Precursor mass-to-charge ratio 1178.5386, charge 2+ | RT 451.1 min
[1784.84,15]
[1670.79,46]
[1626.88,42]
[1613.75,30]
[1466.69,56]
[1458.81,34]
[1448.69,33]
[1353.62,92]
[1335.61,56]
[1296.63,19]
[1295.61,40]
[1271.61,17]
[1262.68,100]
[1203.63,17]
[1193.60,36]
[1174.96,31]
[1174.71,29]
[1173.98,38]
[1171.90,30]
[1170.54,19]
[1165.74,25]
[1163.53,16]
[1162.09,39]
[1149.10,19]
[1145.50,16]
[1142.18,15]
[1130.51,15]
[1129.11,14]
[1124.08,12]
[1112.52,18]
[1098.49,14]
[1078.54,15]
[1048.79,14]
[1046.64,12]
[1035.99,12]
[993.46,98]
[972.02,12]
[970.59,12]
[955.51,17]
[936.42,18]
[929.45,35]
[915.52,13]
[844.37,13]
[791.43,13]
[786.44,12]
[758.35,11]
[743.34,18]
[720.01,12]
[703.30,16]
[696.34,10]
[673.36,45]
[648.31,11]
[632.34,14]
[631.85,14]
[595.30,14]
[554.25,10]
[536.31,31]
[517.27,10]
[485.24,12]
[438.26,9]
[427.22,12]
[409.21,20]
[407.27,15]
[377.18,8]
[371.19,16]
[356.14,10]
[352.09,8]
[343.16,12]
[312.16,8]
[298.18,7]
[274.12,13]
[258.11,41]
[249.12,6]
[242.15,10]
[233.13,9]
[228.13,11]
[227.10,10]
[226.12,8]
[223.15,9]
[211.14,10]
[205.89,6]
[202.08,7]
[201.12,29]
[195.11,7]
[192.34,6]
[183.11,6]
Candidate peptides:
1. (carb)-VDLNSNGFIC(cam)DYELHELFK | 0.90
Chemical formula: C105H154N26O34S; Monoisotopic mass: 2355.0841 Da; Precursor error: -9.1 ppm; Observed mass: 2355.063 Da; Order not fixed by the main ion series: V1-D2, Y12-E13, L17-K19
Peaks accounted for: 993.46: y_16^2 | 1353.62: y_10 | 1335.61: y_10-H2O | 1466.69: y_11 | 1670.79: y_13 | 673.36: y_5 | 258.11: b_2 | 1193.60: y_9 | 1448.69: y_11-H2O | 536.31: y_4 | 1613.75: y_12 | 743.34: b_7 | 936.42: y_15^2 | 371.19: b_3 | 1163.53: b_10 | 1145.50: b_10-H2O | 1784.84: y_14 | 1078.54: y_8 | 407.27: y_3 | 1098.49: y_18-H2O^2 | 274.12: int IC(cam) | 343.16: int DLN | 786.44: y_6 | 485.24: b_4 | 228.13: int LN | 554.25: b_5-H2O | 202.08: int NS

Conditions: Derived from Homo sapiens. Experimental condition: material: cell lysate tryptic digest; method: 1D RP UHPLC-MS/MS, 600 min gradient. enzyme=trypsin. Ion dissociation was performed by HCD.